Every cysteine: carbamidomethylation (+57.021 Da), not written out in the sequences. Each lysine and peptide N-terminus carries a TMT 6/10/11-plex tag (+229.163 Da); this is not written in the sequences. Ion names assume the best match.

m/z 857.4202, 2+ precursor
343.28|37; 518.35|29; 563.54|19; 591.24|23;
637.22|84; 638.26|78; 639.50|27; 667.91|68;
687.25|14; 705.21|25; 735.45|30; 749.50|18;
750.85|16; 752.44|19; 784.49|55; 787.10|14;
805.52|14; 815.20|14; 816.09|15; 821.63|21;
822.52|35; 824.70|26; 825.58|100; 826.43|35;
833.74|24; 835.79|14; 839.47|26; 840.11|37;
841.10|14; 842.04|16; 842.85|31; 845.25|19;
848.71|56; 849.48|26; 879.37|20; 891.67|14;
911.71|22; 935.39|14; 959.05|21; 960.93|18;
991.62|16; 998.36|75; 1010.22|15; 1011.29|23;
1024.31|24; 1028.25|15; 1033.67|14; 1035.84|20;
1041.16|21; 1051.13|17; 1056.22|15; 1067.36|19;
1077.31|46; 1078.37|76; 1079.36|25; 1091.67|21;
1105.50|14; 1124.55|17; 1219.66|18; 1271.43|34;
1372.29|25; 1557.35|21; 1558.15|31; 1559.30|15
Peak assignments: 637.22 [y5], 752.44 [y6], 1010.22 [y8], 343.28 [b1], 591.24 [b3], 1077.31 [b7], 1105.50 [y9-18], 805.52 [a5], 848.71 [p-18(2+)]
Potential peptides:
* LTFLEEDSQSCR, 98%
Modified residues: only the fixed ones
Monoisotopic mass: 1712.8242 Da
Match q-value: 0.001
Measured neutral mass: 1712.826 Da
Order not fixed by the main ion series: T2-F3, S8-R12

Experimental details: Organisms in this study: Homo sapiens and Mus musculus. Sample conditions: material: hippocampus; tmt channels: Ubqln2 knockout and wild type littermates mixed; method: TMT10-plex SPS-MS3, Orbitrap Fusion; fraction: 6. The protein sample was treated with trypsin for digestion. Fragmented by CID. Expect fragment mass errors of up to 0.5 m/z.